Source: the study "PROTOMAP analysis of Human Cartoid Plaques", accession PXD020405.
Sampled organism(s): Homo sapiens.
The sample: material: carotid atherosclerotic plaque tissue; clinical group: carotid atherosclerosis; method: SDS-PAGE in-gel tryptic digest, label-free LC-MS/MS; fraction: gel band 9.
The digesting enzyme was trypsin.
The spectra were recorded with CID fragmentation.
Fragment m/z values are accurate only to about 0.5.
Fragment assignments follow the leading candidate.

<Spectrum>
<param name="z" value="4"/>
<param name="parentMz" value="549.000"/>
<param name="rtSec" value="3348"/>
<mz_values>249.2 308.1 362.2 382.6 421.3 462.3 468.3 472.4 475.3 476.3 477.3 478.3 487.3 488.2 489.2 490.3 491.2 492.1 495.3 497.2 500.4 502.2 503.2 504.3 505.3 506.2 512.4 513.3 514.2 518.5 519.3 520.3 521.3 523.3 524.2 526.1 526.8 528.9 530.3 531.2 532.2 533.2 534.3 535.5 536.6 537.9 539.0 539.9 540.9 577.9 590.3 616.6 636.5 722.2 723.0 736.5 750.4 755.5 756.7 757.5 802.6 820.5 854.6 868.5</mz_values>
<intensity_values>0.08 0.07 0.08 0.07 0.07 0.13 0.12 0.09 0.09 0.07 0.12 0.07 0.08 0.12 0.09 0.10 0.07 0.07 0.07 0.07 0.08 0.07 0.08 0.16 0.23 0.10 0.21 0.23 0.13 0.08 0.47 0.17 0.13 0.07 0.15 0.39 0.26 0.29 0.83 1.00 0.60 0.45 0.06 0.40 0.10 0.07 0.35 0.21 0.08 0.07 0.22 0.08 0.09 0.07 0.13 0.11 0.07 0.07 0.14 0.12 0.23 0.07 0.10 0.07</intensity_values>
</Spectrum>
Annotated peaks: 462.3 is y4+ | 519.3 is y5+ | 590.3 is y6+ | 750.4 is y7+ | 526.1 is y10++ | 524.2 is y15+++ | 820.5 is b7+ | 802.6 is b14++ | 535.5 is b14+++ | 502.2 is y5-NH3+ | 362.2 is a3+ or b6++ | 520.3 is y5+ isotope
Suggested sequence: TC[Propionamide]NHPVPQHGGPFC[Carbamidomethyl]AGDATR
Conf.: likely, 70%
Alternatives: other, unlikely, 30%
Observed mass: 2191.971 Da